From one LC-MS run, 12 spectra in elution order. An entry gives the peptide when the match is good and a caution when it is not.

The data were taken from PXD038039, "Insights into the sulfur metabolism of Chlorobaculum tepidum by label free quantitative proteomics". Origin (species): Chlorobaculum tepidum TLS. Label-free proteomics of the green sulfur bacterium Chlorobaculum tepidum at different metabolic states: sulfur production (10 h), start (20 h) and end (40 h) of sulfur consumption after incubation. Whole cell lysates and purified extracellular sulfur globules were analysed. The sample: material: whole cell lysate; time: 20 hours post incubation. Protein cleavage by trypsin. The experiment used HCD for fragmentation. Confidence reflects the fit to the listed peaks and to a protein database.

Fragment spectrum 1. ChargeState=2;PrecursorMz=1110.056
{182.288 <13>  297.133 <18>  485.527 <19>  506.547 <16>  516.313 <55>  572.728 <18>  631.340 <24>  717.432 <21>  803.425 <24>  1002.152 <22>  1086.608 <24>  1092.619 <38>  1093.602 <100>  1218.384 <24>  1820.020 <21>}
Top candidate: SGETEDTTIAQIAVATN[+0.9840]AGQIK
Certainty: 60%
Also possible: -
Annotation:
516.313 → y5
631.340 → y6
803.425 → y8
1086.608 → y11

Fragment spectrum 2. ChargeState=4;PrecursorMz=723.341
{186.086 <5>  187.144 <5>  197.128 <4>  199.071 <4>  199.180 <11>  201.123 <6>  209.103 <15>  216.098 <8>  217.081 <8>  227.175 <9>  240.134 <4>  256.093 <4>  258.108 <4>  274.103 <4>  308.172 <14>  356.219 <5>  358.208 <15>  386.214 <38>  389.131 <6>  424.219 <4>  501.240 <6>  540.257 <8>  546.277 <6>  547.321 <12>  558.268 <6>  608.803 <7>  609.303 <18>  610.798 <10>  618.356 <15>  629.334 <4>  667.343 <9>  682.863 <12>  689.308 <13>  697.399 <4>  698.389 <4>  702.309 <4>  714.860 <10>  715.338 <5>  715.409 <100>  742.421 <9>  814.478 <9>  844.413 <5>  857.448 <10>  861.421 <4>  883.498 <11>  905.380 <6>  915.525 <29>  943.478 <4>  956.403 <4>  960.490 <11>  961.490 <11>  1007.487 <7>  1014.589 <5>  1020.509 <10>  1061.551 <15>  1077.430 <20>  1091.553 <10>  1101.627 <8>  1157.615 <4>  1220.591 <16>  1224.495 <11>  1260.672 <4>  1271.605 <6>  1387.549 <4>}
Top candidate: AHVSYMTDGDFYGSEQSVTVPAATTVR via the M+1 peak
Certainty: 99%
Also possible: -
Annotation:
547.321 → y5
618.356 → y6
715.409 → y7
358.208 → y7^2
814.478 → y8
915.525 → y9
1014.589 → y10
1101.627 → y11
209.103 → b2
308.172 → b3
558.268 → b5
689.308 → b6
905.380 → b8
1077.430 → b10
1224.495 → b11
697.399 → y7-H2O
698.389 → y7-NH3
540.257 → b5-H2O
197.128 → internal VP
199.071 → internal TD-H2O
201.123 → internal VT
216.098 → internal QS
217.081 → internal TD
240.134 → internal PAA
256.093 → internal TDG-H2O
258.108 → internal EQ
274.103 → internal TDG
389.131 → internal TDGD

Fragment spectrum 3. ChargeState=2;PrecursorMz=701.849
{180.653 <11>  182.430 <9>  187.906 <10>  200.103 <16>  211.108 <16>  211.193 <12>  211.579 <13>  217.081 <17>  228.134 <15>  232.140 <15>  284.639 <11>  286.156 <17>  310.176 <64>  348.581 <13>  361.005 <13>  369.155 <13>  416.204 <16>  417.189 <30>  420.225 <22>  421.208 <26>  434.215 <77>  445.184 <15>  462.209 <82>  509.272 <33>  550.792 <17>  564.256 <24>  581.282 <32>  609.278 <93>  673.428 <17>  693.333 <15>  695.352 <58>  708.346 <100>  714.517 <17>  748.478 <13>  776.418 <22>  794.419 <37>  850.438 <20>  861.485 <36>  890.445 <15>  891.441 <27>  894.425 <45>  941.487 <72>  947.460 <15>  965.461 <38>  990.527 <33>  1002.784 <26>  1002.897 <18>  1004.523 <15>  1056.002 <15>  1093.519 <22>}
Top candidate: LNN[-17.0265]HFVWAQYK
Certainty: 60%
Also possible: LN[-17.0265]NHFVWAQYK (15%)
Too few site-determining ions to place the modification firmly.
Annotation, assuming the first:
310.176 → y2
509.272 → y4
695.352 → y5
794.419 → y6
941.487 → y7
228.134 → b2
462.209 → b4
609.278 → b5
708.346 → b6
894.425 → b7
965.461 → b8
1093.519 → b9
420.225 → y3-H2O
421.208 → y3-NH3
211.108 → b2-NH3
445.184 → b4-NH3
947.460 → b8-H2O
434.215 → a4
581.282 → a5
693.333 → parent-NH3^2
200.103 → internal AQ
286.156 → internal VW

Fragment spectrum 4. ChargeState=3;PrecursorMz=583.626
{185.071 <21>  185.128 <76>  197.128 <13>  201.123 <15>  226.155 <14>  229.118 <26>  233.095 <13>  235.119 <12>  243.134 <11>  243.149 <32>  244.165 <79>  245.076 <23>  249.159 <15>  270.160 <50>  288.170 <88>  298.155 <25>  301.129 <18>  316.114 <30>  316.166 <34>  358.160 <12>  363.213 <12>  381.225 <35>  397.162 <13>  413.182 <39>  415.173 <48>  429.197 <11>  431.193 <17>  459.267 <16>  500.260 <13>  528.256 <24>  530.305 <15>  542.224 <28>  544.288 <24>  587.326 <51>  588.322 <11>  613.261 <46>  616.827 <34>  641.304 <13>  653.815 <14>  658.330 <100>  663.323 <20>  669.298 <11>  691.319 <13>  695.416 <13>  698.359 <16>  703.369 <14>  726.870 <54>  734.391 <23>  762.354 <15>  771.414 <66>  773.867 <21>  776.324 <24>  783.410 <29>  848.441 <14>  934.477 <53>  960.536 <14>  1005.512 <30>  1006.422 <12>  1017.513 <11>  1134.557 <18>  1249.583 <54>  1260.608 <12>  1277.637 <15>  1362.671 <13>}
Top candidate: AIW[+15.9949]LDEAYINYHPK
Certainty: 70%
Also possible: -
Annotation:
244.165 → y2
381.225 → y3
544.288 → y4
658.330 → y5
771.414 → y6
934.477 → y7
1005.512 → y8
1134.557 → y9
1249.583 → y10
1362.671 → y11
185.128 → b2
226.155 → y2-H2O
363.213 → y3-H2O
641.304 → y5-NH3
773.867 → y12-H2O^2
316.114 → internal DEA
358.160 → internal LDE
415.173 → internal NYH
429.197 → internal LDEA
431.193 → internal W[+15.9949]LD
528.256 → internal INYH

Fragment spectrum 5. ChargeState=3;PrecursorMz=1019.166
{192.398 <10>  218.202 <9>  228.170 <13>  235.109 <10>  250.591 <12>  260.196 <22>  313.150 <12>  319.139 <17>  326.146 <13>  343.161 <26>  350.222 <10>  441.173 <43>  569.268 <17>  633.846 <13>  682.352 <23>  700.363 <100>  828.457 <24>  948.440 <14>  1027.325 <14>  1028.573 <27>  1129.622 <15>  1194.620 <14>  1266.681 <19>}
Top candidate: VKGEIGNFMAWYDYNHTTVKPGGNDIK via the M+1 peak
Certainty: 85%
Also possible: -
Annotation:
260.196 → y2
700.363 → y7
828.457 → y8
1028.573 → y10
1129.622 → y11
1266.681 → y12
633.846 → y12^2
228.170 → b2
682.352 → y7-H2O
319.139 → internal GNF
326.146 → internal PGGN
343.161 → internal NDI
441.173 → internal PGGND

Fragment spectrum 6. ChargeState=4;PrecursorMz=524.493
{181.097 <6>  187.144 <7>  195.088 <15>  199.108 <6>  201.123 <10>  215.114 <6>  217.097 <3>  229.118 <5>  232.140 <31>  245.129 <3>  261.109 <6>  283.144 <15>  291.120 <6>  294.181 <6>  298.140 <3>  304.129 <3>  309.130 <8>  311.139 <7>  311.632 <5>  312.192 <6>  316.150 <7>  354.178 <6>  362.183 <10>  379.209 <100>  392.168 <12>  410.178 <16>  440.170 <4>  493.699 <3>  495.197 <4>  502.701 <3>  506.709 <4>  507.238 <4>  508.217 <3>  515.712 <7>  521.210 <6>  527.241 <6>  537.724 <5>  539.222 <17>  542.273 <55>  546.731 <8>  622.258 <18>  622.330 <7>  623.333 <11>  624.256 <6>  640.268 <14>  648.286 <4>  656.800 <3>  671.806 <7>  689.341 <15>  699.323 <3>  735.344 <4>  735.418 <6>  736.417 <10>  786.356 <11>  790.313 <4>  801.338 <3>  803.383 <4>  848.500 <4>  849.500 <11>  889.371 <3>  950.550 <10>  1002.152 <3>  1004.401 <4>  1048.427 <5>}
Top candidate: HGNTETISLDISNFYFGR, carrying an aluminium ion in place of three protons (+23.958 Da) at an undetermined site
Certainty: 90%
Also possible: -
Annotation:
232.140 → y2
379.209 → y3
542.273 → y4
689.341 → y5
803.383 → y6
671.806 → y11^2
195.088 → b2
309.130 → b3
410.178 → b4
539.222 → b5
640.268 → b6
546.731 → b10^2
215.114 → y2-NH3
362.183 → y3-NH3
786.356 → y6-NH3
291.120 → b3-H2O
392.168 → b4-H2O
521.210 → b5-H2O
261.109 → b5-H2O^2
622.258 → b6-H2O
311.632 → b6-H2O^2
735.344 → b7-H2O
537.724 → b10-H2O^2
201.123 → internal IS
283.144 → internal FY-CO
311.139 → internal FY

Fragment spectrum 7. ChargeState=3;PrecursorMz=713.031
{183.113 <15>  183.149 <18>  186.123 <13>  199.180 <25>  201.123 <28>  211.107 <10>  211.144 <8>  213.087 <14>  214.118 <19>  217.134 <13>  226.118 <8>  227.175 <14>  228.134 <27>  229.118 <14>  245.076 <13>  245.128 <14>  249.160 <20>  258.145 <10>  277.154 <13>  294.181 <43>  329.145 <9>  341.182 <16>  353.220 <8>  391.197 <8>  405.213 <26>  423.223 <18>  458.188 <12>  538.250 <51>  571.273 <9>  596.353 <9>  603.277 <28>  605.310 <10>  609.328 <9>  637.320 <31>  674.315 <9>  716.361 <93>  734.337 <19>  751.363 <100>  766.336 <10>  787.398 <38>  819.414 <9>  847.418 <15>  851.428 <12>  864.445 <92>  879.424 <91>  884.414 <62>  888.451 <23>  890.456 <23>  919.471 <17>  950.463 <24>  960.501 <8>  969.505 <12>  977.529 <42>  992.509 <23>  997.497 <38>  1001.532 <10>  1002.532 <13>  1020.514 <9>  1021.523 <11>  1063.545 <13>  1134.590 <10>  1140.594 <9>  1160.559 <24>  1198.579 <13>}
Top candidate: EVAPDKFD[-18.0106]LYLLNVDEFK
Certainty: 50%
Also possible: EVAPD[-18.0106]KFDLYLLNVDEFK (35%)
Too few site-determining ions to place the modification firmly.
Annotation, assuming the first:
294.181 → y2
423.223 → y3
538.250 → y4
637.320 → y5
751.363 → y6
864.445 → y7
977.529 → y8
1140.594 → y9
919.471 → y15^2
229.118 → b2
787.398 → b7
884.414 → b8
997.497 → b9
1160.559 → b10
277.154 → y2-NH3
405.213 → y3-H2O
734.337 → y6-NH3
847.418 → y7-NH3
960.501 → y8-NH3
211.107 → b2-H2O
201.123 → a2
969.505 → a9
186.123 → internal NV-CO
199.180 → internal LL-CO
213.087 → internal PD
214.118 → internal NV
227.175 → internal LL
228.134 → internal LN
245.076 → internal DE
329.145 → internal NVD
341.182 → internal PDK
391.197 → internal DKF
458.188 → internal NVDE

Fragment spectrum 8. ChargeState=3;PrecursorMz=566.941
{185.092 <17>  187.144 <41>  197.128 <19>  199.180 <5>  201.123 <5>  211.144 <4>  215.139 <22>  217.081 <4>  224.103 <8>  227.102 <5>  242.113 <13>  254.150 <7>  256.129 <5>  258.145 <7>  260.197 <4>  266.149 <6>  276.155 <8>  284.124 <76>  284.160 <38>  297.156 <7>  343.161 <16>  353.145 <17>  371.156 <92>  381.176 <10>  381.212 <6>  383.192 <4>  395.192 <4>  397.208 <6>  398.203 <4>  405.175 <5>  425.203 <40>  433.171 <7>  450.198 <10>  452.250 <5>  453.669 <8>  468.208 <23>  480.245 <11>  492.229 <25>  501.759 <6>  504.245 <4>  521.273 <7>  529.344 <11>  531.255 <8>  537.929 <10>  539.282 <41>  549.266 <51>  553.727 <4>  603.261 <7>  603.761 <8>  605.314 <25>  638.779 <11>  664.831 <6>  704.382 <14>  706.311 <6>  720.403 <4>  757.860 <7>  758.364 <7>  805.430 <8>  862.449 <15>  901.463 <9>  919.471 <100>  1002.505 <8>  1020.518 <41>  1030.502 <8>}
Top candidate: SPGEPVWDTVVAYLK with a calcium ion in place of two protons (+37.947 Da); the site is not settled
Certainty: 40%
Also possible: -
Annotation:
260.197 → y2
664.831 → y11^2
757.860 → y13^2
537.929 → y14^3
185.092 → b2
242.113 → b3
371.156 → b4
468.208 → b5
224.103 → b3-H2O
353.145 → b4-H2O
450.198 → b5-H2O
549.266 → b6-H2O
343.161 → a4
284.124 → internal PGE
381.176 → internal PGEP
383.192 → internal GEPV
480.245 → internal PGEPV
758.364 → y13^2+i

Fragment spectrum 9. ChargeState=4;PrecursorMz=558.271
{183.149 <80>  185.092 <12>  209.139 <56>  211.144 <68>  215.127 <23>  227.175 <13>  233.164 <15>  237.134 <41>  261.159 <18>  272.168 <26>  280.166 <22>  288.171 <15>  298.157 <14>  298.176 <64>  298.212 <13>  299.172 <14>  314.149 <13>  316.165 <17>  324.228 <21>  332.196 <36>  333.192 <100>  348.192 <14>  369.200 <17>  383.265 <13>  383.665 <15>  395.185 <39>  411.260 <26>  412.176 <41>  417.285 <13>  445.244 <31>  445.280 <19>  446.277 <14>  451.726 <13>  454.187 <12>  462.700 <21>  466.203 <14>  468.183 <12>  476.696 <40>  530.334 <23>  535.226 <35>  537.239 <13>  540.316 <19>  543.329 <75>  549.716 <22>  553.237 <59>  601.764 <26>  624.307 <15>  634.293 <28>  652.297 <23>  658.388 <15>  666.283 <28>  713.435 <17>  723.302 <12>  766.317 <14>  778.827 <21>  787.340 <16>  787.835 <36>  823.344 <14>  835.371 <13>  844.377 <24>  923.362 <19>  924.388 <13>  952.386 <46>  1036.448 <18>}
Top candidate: HVDNSVHLFEEWGLPIWK plus an aluminium ion in place of three protons (+23.958 Da), site not determined
Certainty: 90%
Also possible: -
Annotation:
333.192 → y2
446.277 → y3
543.329 → y4
272.168 → y4^2
713.435 → y6
237.134 → b2
466.203 → b4
553.237 → b5
652.297 → b6
395.185 → b7^2
451.726 → b8^2
601.764 → b10^2
666.283 → b11^2
787.835 → b13^2
844.377 → b14^2
316.165 → y2-NH3
215.127 → y3-NH3^2
535.226 → b5-H2O
634.293 → b6-H2O
778.827 → b13-H2O^2
835.371 → b14-H2O^2
209.139 → a2
624.307 → a6
183.149 → internal LP-CO
211.144 → internal LP
233.164 → internal LF-CO
261.159 → internal LF
324.228 → internal LPI

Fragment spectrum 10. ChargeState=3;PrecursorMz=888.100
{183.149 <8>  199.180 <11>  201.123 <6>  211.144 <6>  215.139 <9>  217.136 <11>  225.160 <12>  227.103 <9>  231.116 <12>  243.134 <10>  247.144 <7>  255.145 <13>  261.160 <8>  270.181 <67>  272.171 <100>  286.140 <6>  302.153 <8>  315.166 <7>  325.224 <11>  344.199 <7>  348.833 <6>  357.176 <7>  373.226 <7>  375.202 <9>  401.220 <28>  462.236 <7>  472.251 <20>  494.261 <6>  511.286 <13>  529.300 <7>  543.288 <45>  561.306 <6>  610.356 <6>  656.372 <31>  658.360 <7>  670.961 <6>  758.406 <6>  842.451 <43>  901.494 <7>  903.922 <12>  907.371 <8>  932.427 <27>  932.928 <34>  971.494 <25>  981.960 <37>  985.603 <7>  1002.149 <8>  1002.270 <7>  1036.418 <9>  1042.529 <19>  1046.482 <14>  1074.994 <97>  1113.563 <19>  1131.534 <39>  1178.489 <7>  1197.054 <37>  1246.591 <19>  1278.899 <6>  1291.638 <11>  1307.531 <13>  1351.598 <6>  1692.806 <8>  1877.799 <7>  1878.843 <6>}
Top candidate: AVVMIGEVGGNLEEEAAEWLAAEPR with a sodium ion in place of a proton (+21.982 Da) (unlocalised)
Certainty: 90%
Also possible: -
Annotation:
272.171 → y2
472.251 → y4
543.288 → y5
656.372 → y6
842.451 → y7
971.494 → y8
1042.529 → y9
1113.563 → y10
903.922 → y16^2
932.427 → y17^2
981.960 → y18^2
1046.482 → y19^2
1074.994 → y20^2
1131.534 → y21^2
1197.054 → y22^2
1246.591 → y23^2
270.181 → b3
401.220 → b4
1291.638 → b13
255.145 → y2-NH3
373.226 → a4
227.103 → internal EP
231.116 → internal VM
286.140 → internal GEV
302.153 → internal MIG
344.199 → internal VMI
932.928 → y17^2+i

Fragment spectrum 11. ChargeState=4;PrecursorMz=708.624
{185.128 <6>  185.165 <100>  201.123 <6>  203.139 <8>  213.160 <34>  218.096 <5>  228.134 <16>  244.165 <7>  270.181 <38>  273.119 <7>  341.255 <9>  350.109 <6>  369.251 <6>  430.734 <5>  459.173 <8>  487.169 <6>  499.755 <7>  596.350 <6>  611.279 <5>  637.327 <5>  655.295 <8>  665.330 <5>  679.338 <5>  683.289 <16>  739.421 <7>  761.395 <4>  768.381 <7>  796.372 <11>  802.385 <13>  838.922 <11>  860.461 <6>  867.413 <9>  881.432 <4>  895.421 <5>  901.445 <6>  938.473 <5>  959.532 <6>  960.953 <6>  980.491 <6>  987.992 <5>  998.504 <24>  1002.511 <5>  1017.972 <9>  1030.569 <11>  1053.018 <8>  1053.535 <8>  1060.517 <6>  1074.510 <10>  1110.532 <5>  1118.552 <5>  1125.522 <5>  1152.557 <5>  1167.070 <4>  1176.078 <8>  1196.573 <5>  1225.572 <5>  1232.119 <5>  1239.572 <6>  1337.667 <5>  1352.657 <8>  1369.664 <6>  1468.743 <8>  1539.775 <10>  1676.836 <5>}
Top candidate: VIGVLNMTDVLHAVEELPVHD[-18.0106]DHIAL
Certainty: 45%
Also possible: VIGVLNMTDVLHAVEELPVHDD[-18.0106]HIAL (45%)
Too few site-determining ions to place the modification firmly.
Annotation, assuming the first:
203.139 → y2
665.330 → y6
802.385 → y7
901.445 → y8
998.504 → y9
499.755 → y9^2
1369.664 → y12
1468.743 → y13
1539.775 → y14
1676.836 → y15
838.922 → y15^2
1002.511 → y18^2
1118.552 → y20^2
1232.119 → y22^2
213.160 → b2
270.181 → b3
369.251 → b4
185.128 → y2-H2O
980.491 → y9-H2O
761.395 → y14-H2O^2
1167.070 → y21-NH3^2
185.165 → a2
341.255 → a4
228.134 → internal LN
350.109 → internal HD[-18.0106]D
487.169 → internal HD[-18.0106]DH
683.289 → internal PVHD[-18.0106]DH

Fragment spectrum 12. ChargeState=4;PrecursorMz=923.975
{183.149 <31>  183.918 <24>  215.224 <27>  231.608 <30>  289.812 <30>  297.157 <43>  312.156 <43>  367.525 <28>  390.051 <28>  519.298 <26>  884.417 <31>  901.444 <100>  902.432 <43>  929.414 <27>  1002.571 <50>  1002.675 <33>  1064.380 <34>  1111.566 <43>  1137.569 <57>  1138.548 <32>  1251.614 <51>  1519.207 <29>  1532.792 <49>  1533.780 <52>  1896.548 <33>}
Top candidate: LPLNSFDNPIFDLTLYPAQPLANPVYNINFDR via the M+1 peak
Certainty: 55%
Also possible: -
Annotation:
1137.569 → y9
1251.614 → y10
1532.792 → y13
901.444 → b8
1111.566 → b10
884.417 → b8-NH3
183.149 → a2
297.157 → internal PAQ